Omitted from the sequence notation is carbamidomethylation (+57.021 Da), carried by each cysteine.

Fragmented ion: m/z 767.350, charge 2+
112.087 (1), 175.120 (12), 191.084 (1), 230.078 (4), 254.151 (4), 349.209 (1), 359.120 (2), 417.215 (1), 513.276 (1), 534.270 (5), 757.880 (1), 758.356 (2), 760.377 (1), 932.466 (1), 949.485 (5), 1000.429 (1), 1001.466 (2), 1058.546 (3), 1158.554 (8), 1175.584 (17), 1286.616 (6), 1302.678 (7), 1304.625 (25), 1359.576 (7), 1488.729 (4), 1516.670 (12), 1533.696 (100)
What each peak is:
Imm-R-NH3: 112.087
y1: 175.120
b2: 230.078
b3: 359.120
y4: 534.270
precursor-H2O^2: 758.356
y6-NH3: 760.377
y8-NH3: 932.466
y8: 949.485
b9: 1000.429
y10-NH3: 1158.554
y10: 1175.584
y11-H2O: 1286.616
y11: 1304.625
b12: 1359.576
precursor: 1533.696
Shortlist:
1) NDEPETASRPFDR - 90%
Mods: none
Formula: C63H96N20O25
Monoisotopic mass: 1532.6855 Da
Matched intensity: 84%
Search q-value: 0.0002
Species: Streptomyces rimosus
Stretches of unproven order: N1-D2, P4-E5, T6-R9, P10-D12

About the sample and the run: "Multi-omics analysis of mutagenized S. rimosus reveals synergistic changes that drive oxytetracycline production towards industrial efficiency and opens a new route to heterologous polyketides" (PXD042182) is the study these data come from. The biological material was derived from Streptomyces rimosus subsp. rimosus. Sample details: material: cells. Protein digestion was performed with trypsin. Acquisition was done on Q Exactive HF. Where isotope peaks gave a fragment's charge, it was converted to its singly charged m/z.